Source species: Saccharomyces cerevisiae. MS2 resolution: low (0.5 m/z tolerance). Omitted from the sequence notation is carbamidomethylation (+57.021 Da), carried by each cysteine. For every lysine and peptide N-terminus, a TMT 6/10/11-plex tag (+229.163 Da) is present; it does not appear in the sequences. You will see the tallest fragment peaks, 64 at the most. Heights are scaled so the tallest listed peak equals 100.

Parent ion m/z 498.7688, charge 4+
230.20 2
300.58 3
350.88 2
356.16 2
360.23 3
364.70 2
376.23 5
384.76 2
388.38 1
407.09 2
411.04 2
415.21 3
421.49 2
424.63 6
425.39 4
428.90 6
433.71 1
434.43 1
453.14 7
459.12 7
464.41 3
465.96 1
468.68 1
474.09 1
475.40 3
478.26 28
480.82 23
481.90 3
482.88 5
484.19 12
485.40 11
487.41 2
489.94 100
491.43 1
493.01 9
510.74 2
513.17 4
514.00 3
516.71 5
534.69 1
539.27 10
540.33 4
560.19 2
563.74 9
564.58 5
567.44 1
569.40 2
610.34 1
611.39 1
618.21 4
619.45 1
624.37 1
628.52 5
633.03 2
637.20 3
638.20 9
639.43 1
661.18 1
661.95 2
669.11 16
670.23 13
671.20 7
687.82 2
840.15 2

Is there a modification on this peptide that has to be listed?
Yes. Present: oxidation on M6.

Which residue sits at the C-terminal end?
Arginine, R.

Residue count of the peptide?
Peptide length = 15 residues.

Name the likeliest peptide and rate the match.
TGTETM[+15.9949]TALLYPHRR
ID confidence: confident, 99%

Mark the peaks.
478.26 → y7++
484.19 → b7++
563.74 → y9++
618.21 → b4
633.03 → b10++

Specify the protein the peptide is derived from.
Lon protease homolog, mitochondrial (PIM1, P36775), residues 263 to 277.

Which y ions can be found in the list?
y7 and y9.

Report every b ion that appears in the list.
b4, b7 and b10.

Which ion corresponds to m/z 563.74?
The ion y9++ accounts for m/z 563.74: the last 9 residues (TALLYPHRR), charge 2+.